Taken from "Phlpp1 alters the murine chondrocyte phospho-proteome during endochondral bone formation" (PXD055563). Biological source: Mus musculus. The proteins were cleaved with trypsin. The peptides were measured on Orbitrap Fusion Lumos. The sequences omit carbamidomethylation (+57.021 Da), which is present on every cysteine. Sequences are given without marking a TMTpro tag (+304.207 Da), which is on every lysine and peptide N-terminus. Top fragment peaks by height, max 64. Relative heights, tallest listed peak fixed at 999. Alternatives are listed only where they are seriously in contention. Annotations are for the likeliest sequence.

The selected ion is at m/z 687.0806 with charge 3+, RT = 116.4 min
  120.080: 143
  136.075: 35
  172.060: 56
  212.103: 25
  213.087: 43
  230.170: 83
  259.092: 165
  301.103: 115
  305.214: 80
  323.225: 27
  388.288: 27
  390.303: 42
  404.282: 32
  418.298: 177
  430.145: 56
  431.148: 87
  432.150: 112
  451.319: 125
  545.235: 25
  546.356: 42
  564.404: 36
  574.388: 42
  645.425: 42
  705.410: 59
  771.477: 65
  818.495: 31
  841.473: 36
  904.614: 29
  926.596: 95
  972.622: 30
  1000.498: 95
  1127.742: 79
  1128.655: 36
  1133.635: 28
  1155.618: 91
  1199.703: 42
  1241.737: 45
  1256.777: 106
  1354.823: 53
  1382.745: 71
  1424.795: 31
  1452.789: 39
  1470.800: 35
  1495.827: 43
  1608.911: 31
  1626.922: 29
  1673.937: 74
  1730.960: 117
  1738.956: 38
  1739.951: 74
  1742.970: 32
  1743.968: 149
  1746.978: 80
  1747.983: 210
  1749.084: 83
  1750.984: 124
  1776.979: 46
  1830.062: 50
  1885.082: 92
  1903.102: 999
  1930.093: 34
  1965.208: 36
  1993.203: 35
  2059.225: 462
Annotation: 451.319 -> y1 | 564.404 -> y2 | 904.614 -> y5 | 1128.655 -> y7 | 1241.737 -> y8 | 1354.823 -> y9 | 705.410 -> b4 | 818.495 -> b5 | 1155.618 -> b8 | 1382.745 -> b10 | 1495.827 -> b11 | 1608.911 -> b12 | 2059.225 -> p | 305.214 -> cleaved tag
Top hit: GTIEILSDVQLIK + a sodium ion in place of a proton (+21.982 Da) (site open)
How sure: 40%
Could also be: other 60%
Precursor neutral mass: 2058.220 Da